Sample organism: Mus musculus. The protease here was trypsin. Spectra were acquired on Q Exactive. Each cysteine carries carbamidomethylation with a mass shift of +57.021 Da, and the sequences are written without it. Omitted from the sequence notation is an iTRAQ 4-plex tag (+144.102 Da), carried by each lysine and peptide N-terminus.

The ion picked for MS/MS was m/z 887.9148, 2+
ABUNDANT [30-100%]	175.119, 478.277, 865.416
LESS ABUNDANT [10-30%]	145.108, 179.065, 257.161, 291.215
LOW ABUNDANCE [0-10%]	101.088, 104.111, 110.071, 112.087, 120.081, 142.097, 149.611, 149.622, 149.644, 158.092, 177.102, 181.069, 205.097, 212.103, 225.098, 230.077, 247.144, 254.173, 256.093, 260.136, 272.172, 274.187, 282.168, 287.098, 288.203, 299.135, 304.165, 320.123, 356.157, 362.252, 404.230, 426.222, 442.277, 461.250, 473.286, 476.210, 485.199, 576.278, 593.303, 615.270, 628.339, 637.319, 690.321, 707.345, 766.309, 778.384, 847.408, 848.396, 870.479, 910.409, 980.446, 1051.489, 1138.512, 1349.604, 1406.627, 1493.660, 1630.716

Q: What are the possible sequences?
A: HSGPNSADSANDGFVR, confident, 99%

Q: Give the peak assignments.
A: 175.119: y1 | 274.187: y2 | 478.277: y4 | 593.303: y5 | 707.345: y6 | 778.384: y7 | 865.416: y8 | 980.446: y9 | 1051.489: y10 | 1138.512: y11 | 1349.604: y13 | 1406.627: y14 | 1493.660: y15 | 282.168: b1 | 426.222: b3 | 637.319: b5 | 910.409: b8 | 158.092: y1-NH3 | 257.161: y2-NH3 | 404.230: y3-NH3 | 461.250: y4-NH3 | 576.278: y5-NH3 | 690.321: y6-NH3 | 847.408: y8-H2O | 848.396: y8-NH3 | 254.173: a1 | 177.102: internal GF-CO | 205.097: internal GF | 212.103: internal PN | 230.077: internal ND | 247.144: internal FV | 287.098: internal NDG | 299.135: internal PNS | 304.165: internal GFV | 320.123: internal DGF | 356.157: internal SGPN | 485.199: internal PNSAD | 110.071: imm. H | 112.087: imm. R-NH3 | 120.081: imm. F | 145.108: whole tag

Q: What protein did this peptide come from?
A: Heterogeneous nuclear ribonucleoprotein F (Hnrnpf, Q9Z2X1), residues 99 to 114.